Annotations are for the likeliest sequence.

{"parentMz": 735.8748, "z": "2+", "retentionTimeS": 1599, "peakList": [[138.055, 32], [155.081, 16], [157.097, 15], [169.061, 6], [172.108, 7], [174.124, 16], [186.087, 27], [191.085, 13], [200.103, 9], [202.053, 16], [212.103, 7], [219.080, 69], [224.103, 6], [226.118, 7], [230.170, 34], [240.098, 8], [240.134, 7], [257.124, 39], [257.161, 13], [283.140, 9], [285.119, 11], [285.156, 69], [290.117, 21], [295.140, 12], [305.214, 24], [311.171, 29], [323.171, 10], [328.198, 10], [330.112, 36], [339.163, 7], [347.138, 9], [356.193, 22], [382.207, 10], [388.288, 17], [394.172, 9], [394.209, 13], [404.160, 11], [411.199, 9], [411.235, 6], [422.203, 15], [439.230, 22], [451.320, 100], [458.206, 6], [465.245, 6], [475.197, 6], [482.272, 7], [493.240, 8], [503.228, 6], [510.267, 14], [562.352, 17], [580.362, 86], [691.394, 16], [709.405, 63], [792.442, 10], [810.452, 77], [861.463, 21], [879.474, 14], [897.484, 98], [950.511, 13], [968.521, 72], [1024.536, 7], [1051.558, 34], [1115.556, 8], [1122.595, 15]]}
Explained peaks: 451.320 = y1, 580.362 = y2, 709.405 = y3, 810.452 = y4, 897.484 = y5, 968.521 = y6, 1115.556 = y7, 157.097 = b2, 285.156 = b3, 356.193 = b4, 503.228 = b5, 562.352 = y2-H2O, 691.394 = y3-H2O, 792.442 = y4-H2O, 879.474 = y5-H2O, 950.511 = y6-H2O, 1051.558 = y7-CH4SO, 1122.595 = y8-CH4SO, 339.163 = b4-NH3, 439.230 = b5-CH4SO, 510.267 = b6-CH4SO, 257.161 = a3, 328.198 = a4, 172.108 = internal-QA-CO, 186.087 = internal-GQ, 191.085 = internal-AM[Oxidation]-CO, 200.103 = internal-QA, 219.080 = internal-AM[Oxidation], 257.124 = internal-GQA, 290.117 = internal-AM[Oxidation]A, 347.138 = internal-QAM[Oxidation], 404.160 = internal-GQAM[Oxidation], 305.214 = cleaved tag
Potential peptides:
  VGQAM[Oxidation]ASTEEK[TMTpro] - near certain, 99%
Chemical formula: C54[13C]7H104N14[15N]2O23S | Calculated monoisotopic mass: 1469.7356 Da | Mass error: -0.4 ppm | Matched intensity: 72% | Bond coverage: 9 of 10 | Protein's organism: Mus musculus | Precursor neutral mass: 1469.735 Da

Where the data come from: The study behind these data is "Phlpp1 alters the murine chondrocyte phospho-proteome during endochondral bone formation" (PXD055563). The sample analysed here came from Mus musculus. The study asks whether the phosphatases Phlpp1 and Phlpp2 regulate endochondral ossification and how their loss changes chondrocyte signaling. Chondrocytes from wild type, Phlpp1-/-, Phlpp2-/- and Phlpp1/2 double knockout mice were profiled by TMTpro-multiplexed total and phospho-proteomics, alongside transcriptomics. The proteins had been digested by trypsin. Instrument | Orbitrap Fusion Lumos.